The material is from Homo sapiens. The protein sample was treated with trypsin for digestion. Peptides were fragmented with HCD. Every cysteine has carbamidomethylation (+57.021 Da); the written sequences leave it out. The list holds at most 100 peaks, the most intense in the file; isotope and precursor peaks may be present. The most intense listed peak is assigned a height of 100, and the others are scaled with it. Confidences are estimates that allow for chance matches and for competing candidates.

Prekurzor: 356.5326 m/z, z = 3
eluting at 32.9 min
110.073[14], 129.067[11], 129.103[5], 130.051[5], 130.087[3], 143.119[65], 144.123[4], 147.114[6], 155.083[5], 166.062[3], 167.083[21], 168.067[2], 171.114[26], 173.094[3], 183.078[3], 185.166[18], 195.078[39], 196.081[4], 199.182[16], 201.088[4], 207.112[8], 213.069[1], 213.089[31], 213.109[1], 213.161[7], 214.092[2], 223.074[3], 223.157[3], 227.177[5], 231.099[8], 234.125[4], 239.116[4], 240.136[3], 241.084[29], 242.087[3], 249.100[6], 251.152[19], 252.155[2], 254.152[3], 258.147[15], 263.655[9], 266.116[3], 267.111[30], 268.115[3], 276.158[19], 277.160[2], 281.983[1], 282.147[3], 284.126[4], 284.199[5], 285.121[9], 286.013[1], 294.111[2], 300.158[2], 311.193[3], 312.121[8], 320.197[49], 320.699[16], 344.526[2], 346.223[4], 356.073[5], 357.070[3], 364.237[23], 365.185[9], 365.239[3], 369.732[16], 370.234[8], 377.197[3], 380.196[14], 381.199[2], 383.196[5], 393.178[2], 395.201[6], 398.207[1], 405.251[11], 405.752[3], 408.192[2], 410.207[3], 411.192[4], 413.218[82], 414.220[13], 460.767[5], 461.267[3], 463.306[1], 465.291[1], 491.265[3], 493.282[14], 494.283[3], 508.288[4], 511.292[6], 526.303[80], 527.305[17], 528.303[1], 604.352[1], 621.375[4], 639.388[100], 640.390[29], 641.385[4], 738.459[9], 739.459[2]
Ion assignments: 147.114 = y1, 276.158 = y2, 413.218 = y3, 207.112 = y3^2, 526.303 = y4, 263.655 = y4^2, 639.388 = y5, 320.197 = y5^2, 738.459 = y6, 369.732 = y6^2, 405.251 = y7^2, 129.103 = y1-H2O, 130.087 = y1-NH3, 258.147 = y2-H2O, 508.288 = y4-H2O, 621.375 = y5-H2O, 311.193 = y5-H2O^2, 460.767 = y8-H2O^2, 241.084 = b2-H2O, 312.121 = b3-H2O, 411.192 = b4-H2O, 231.099 = a2, 143.119 = int. AV-CO, 171.114 = int. AV, 173.094 = int. EA-CO, 183.078 = int. EA-H2O, 185.166 = int. VL-CO, 199.182 = int. LL-CO, 201.088 = int. EA, 213.161 = int. VL, 223.157 = int. LH-CO, 227.177 = int. LL, 239.116 = int. HE-CO, 249.100 = int. HE-H2O, 251.152 = int. LH, 267.111 = int. HE, 282.147 = int. EAV-H2O, 284.199 = int. AVL, 300.158 = int. EAV, 364.237 = int. LLH, 380.196 = int. LHE, 463.306 = int. VLLH, 493.282 = int. LLHE, 110.073 = Imm-H, 144.123 = int. AV-CO isotope, 242.087 = b2-H2O isotope, 252.155 = int. LH isotope, 268.115 = int. HE isotope, 277.160 = y2 isotope, 320.699 = y5^2 isotope, 365.239 = int. LLH isotope, 370.234 = y6^2 isotope, 381.199 = int. LHE isotope, 405.752 = y7^2 isotope, 414.220 = y3 isotope, 461.267 = y8-H2O^2 isotope, 494.283 = int. LLHE isotope, 527.305 = y4 isotope, 528.303 = y4 2nd isotope, 640.390 = y5 isotope, 739.459 = y6 isotope
Top candidate: Q[Deamidated]EAVLLHEK
Confidence: 0.99
Alternative assignments: nothing close
Theoretical neutral mass: 1066.5659 Da; Precursor mass error: +9.4 ppm; Species: Homo sapiens; Precursor neutral mass: 1066.576 Da; Order taken from the database: Q1-E2